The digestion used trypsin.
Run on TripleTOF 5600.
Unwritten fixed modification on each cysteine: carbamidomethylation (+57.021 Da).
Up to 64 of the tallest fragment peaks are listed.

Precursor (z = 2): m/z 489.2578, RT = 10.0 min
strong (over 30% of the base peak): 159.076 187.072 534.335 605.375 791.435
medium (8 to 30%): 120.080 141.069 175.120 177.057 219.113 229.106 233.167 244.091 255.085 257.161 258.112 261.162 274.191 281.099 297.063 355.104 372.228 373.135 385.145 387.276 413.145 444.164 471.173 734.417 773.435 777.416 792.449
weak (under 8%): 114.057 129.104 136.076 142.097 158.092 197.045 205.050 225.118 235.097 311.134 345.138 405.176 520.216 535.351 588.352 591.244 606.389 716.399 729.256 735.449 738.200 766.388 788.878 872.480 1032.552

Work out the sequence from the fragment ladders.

Precursor m/z 489.2578 at 2+ works out to 976.501 Da neutral mass.

y ions, from the C-terminus, starting at water plus a proton (19.018):
y1 175.120: +156.102 = R
y2 274.191: +99.071 = V
y3 387.276: +113.085 = L/I
y4 534.335: +147.059 = F
y5 605.375: +71.040 = A
y6 734.417: +129.042 = E
y7 791.435: +57.018 = G
Interval from the last y ion to the full peptide (MH+): 186.07 = tentatively W, or A + D, or E + G, order unknown

Take a proton (1.007) as the start and read the b series from the N-terminus:
b 187.072: +186.065 = tentatively W, or A + D, or E + G, order unknown
b 244.091: +57.019 = G
b 373.135: +129.044 = E
b 444.164: +71.029 = A
b 591.244: +147.080 = F
Whole peptide (MH+, less water) minus the last b ion: 368.25 = an open gap

So far the sequence reads (186.065 Da)GEAFLVR, with masses in place of the unread parts. Leu and Ile weigh the same, so both are written L.

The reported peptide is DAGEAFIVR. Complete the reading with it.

DA weighs 186.064, for the gap of 186.065.
Calculated mass 976.498 Da; observed 976.501 Da.

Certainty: almost certain, 99%
Peak labels: 120.080: Imm-F, 158.092: y1-NH3, 159.076: a2, 175.120: y1, 187.072: b2, 219.113: internal-AF, 244.091: b3, 257.161: y2-NH3, 274.191: y2, 345.138: a4, 373.135: b4, 387.276: y3, 405.176: internal-GEAF, 444.164: b5, 534.335: y4, 588.352: y5-NH3, 591.244: b6, 605.375: y5, 716.399: y6-H2O, 734.417: y6, 773.435: y7-H2O, 791.435: y7